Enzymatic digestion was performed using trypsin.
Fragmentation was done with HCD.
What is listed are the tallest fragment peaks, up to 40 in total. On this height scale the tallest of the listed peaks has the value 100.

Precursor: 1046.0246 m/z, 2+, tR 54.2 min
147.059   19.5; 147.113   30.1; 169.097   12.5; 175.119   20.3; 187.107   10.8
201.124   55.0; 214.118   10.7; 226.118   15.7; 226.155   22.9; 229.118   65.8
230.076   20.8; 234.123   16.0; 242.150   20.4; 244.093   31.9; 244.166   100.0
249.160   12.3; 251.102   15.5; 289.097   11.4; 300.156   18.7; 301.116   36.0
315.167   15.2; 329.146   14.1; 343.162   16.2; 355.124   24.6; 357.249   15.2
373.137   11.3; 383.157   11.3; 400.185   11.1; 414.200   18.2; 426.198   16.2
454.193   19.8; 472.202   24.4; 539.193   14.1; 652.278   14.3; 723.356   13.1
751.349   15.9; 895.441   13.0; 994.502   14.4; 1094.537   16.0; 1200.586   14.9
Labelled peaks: [(147.11, "y1"), (201.12, "a2"), (214.12, "VN internal"), (226.16, "y2-H2O"), (229.12, "b2"), (230.08, "ND internal"), (244.09, "AGD internal"), (244.17, "y2"), (251.10, "SY internal"), (289.10, "GGC(pam) internal"), (300.16, "b3"), (301.12, "NDA internal"), (329.15, "DVN internal"), (343.16, "AGDV internal"), (357.25, "y3"), (373.14, "EAGD internal"), (400.19, "VNDA internal"), (414.20, "NDAI internal"), (454.19, "b5-H2O"), (472.20, "b5"), (895.44, "y8"), (994.50, "y9")]
Match: VEAGDVNDAIIVGGC(pam)SYIPK
Estimated confidence: outside chance, 35%